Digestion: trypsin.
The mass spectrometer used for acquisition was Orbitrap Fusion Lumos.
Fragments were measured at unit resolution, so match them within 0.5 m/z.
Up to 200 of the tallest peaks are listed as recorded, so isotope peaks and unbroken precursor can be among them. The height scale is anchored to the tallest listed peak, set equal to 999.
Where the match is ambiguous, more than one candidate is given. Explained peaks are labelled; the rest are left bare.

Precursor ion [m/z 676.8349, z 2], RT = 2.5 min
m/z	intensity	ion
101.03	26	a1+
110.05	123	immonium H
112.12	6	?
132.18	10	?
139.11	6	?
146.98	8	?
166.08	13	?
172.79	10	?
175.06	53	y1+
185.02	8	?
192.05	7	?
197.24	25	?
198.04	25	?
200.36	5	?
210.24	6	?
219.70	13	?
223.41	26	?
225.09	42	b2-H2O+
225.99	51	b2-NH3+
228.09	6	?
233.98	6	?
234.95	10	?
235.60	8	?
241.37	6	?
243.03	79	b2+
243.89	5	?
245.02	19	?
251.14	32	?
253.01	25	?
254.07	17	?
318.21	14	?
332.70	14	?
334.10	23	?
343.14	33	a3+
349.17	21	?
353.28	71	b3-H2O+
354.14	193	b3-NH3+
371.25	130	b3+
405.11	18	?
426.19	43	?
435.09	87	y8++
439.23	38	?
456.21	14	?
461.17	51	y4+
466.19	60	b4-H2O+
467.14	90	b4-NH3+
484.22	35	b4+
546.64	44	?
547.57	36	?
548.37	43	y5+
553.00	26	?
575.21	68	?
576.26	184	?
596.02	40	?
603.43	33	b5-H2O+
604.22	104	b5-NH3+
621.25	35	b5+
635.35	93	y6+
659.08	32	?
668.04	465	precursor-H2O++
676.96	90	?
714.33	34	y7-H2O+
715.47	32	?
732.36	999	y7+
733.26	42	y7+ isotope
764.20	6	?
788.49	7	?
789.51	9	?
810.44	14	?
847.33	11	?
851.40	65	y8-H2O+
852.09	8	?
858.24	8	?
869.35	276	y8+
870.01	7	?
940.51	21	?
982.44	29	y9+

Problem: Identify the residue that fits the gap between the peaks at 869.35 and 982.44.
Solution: That is a gap of 113.09, so it matches leucine or isoleucine (L/I) (residue mass 113.08).

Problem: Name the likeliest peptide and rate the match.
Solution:
* QNQLHPSSAQSR	high

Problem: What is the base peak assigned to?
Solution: At m/z 732.36: y7+, corresponding to the last 7 residues (PSSAQSR), charge 1+.